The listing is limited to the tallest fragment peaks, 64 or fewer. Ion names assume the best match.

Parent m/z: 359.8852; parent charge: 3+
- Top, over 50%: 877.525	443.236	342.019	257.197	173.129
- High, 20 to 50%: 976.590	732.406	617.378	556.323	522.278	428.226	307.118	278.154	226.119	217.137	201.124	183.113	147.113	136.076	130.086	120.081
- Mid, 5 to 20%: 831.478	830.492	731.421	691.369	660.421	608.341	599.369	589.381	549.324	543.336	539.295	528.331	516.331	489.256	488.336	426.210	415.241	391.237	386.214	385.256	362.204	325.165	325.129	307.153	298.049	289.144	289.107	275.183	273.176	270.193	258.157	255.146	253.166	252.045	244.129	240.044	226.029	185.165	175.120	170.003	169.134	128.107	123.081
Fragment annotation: Imm-F at 120.081; y1-17 at 130.086; y1 at 147.113; a2 at 173.129; b2-18 at 183.113; b2 at 201.124; y2-17 at 244.129; y3 at 362.204; internal-VIRF at 516.331; a5 at 589.381; b5-18 at 599.369; y5 at 608.341; b5 at 617.378; y7 at 877.525; y8 at 976.590
Peptide candidates:
* TVIRFVTNK: 99%
Theoretical neutral mass: 1076.6342 Da
Error: -0.4 ppm
Matched intensity: 31%
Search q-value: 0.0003
Source protein: ETS domain-containing protein Elk-3 (ELK3, P41970)
Protein positions: 181-189
Precursor neutral mass: 1076.634 Da
Order not fixed by the main ion series: I3-R4, T7-N8
Apparently also in the isolation window: RTQGLMIMK [z=3] - b2 at 258.157; y2 at 278.154; b3 at 386.214; y3 at 391.237; b4 at 443.236; y4 at 522.278; b5 at 556.323

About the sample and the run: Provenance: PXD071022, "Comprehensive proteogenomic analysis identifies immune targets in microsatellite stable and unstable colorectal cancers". Sample origin: Homo sapiens. Conditions of this sample: material: primary tumor tissue (colon); clinical group: gastrointestinal stromal tumor; extract: HLA class I peptides (W6/32 immunoprecipitation). These peptides were analyzed without prior protease digestion. Source instrument: Orbitrap Ascend.